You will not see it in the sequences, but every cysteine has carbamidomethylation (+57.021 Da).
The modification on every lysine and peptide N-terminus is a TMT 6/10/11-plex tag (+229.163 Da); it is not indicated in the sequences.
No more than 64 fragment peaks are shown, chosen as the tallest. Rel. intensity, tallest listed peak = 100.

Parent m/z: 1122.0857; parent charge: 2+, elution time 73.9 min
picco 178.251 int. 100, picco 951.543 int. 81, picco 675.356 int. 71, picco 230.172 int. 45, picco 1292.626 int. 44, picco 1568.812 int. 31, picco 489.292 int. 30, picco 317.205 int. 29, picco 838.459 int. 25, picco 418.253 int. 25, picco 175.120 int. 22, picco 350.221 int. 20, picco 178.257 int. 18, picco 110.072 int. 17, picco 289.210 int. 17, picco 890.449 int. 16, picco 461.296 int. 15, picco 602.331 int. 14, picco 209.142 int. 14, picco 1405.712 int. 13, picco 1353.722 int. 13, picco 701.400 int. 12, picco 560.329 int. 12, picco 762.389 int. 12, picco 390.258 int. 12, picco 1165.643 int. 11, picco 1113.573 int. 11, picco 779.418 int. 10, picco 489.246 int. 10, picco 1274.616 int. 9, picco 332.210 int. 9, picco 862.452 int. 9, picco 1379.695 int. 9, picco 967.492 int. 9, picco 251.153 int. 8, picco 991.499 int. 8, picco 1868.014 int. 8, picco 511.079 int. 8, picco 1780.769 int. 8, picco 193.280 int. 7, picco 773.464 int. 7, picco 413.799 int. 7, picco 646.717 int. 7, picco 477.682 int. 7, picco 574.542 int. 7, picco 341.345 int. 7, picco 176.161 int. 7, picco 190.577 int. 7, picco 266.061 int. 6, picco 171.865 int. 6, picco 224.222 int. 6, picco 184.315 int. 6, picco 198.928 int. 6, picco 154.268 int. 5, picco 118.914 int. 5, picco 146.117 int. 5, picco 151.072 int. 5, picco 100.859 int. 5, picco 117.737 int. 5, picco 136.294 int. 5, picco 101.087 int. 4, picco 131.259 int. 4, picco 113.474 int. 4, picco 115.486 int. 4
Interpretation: STAADSQTSVDIHVLQGER (99%)
Modifications: only the fixed ones
Molecular formula: C90[13C]4H156N27[15N]O35
Calculated mass: 2242.1392 Da
Error: +7.8 ppm
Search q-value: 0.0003
Source protein: Chaperone protein DnaK (dnaK, B8FUN4)
Location: 398-416
Organism: Desulfitobacterium hafniense
Cleavage: one end was not made by the enzyme
Stretches of unproven order: V10-D11, Q16-E18
What each peak is: immonium H 110.07, y1 175.12, tag ion 230.17, internal-IH 251.15, a1 289.21, b1 317.21, internal-IHV 350.22, a2 390.26, b2 418.25, a3 461.30, y4 489.25, b3 489.29, b4 560.33, y5 602.33, b5 675.36, y6 701.40, b6 762.39, y7 838.46, a7 862.45, b7 890.45, y8 951.54, b8 991.50, parent-NH3^2 1113.57, y10 1165.64, b11-H2O 1274.62, b11 1292.63, y12 1353.72, b12 1405.71, y14 1568.81

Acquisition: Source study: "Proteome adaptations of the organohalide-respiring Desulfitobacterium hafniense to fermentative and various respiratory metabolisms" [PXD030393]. The sample was obtained from Desulfitobacterium hafniense DCB-2. Sample details: strain: DCB-2; material: cells; extract: OFF-Gel peptide fraction; fraction: 02. Proteolysis: trypsin. Instrument = Orbitrap Fusion Lumos; fragmentation = HCD.